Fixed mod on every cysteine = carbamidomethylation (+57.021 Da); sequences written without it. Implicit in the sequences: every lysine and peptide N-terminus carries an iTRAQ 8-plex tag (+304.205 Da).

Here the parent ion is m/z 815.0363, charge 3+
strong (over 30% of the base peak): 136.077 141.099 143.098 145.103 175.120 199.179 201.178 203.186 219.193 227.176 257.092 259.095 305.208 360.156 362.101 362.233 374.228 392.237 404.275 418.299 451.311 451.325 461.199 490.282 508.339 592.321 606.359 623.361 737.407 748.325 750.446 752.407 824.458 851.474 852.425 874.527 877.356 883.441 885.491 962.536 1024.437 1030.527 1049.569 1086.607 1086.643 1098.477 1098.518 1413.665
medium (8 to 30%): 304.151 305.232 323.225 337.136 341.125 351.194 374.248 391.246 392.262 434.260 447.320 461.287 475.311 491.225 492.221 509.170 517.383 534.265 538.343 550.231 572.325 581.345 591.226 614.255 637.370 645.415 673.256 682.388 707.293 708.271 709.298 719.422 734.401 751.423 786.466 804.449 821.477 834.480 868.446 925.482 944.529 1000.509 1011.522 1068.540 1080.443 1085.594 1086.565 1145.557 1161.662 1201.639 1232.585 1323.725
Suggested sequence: SPTFDMDLSDFMEDGK
Confidence in the match: secure
Mods: only the fixed ones
Elemental formula: C92[13C]14H163N23[15N]2O36S2
Intensity explained: 31%
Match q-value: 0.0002
Peak annotations:
  305.21 intact tag
  360.16 internal-MDL
  362.10 internal-DMD
  392.24 b1
  451.33 y1
  461.20 internal-PTFD
  461.29 a2
  508.34 y2
  509.17 internal-FDMD
  572.33 b3-H2O
  606.36 y3-NH3
  623.36 y3
  719.42 b4-H2O
  734.40 y4-H2O
  737.41 b4
  752.41 y4
  852.43 b5
  883.44 y5
  1030.53 y6
  1098.52 b7
  1145.56 y7
  1232.59 y8
  1413.67 b10

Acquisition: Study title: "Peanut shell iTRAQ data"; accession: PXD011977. Origin (species): Arachis hypogaea. Experimental condition: run type: fraction series; material: shell; extract: high-pH reversed-phase peptide fraction; itraq channels: mixed treatment conditions. Enzymatic digestion was performed using trypsin. Spectrometer: TripleTOF 5600.